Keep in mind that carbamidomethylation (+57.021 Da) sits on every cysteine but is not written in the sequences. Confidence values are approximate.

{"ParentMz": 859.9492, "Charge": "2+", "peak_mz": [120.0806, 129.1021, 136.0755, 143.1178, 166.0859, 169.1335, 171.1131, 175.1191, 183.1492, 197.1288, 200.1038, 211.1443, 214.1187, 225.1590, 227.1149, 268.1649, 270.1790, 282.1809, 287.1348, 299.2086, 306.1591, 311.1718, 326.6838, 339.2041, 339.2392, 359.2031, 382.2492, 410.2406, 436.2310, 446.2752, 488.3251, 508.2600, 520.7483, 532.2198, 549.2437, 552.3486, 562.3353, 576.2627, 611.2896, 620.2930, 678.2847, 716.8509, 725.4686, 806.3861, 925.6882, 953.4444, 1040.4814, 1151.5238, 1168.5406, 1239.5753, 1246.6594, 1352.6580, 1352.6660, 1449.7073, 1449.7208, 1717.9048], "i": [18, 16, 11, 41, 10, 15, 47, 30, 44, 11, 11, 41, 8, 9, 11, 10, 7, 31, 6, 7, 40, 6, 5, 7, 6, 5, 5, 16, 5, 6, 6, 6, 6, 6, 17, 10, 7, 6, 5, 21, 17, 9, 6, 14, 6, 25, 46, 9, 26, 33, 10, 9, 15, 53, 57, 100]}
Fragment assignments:
* 175.12 = y1+
* 306.16 = y2+
* 549.24 = y4+
* 678.28 = y5+
* 806.39 = y6+
* 953.44 = y7+
* 1040.48 = y8+
* 520.75 = y8++
* 1168.54 = y9+
* 1239.58 = y10+
* 620.29 = y10++
* 1352.67 = y11+
* 1449.72 = y12+
* 171.11 = b2+
* 270.18 = b3+
* 532.22 = y4-NH3+
* 1151.52 = y9-NH3+
* 576.26 = y9-NH3++
* 611.29 = y10-H2O++
* 716.85 = y12-NH3++
* 143.12 = a2+
* 169.13 = internal VP-CO
* 183.15 = internal PL-CO
* 197.13 = internal VP
* 200.10 = internal AQ
* 211.14 = internal PL
* 282.18 = internal PLA
* 287.13 = internal AQS
* 410.24 = internal PLAQ
* 120.08 = imm F
Peptide candidates: {"GIVPLAQSFKENEMR": "99%"}
Elemental formula: C75H123N21O23S
Backbone bonds with an ion: 12 of 14
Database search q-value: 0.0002
Precursor neutral mass: 1717.884 Da

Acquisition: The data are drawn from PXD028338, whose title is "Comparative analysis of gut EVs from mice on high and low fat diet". The sample originates from Mus musculus. The study asks whether the gut senses metabolic changes and passes them to other tissues through extracellular vesicles. Small intestine-derived extracellular vesicles from mice fed a low-fat diet (healthy) or a high-fat diet (diet-induced prediabetes) were compared by label-free proteomics, with three mice per diet. Experimental condition: material: small intestine-derived extracellular vesicles; treatment: high-fat diet; extract: ultracentrifugation and sucrose cushion EV pellet. Cleavage enzyme: trypsin. The data come from Q Exactive HF.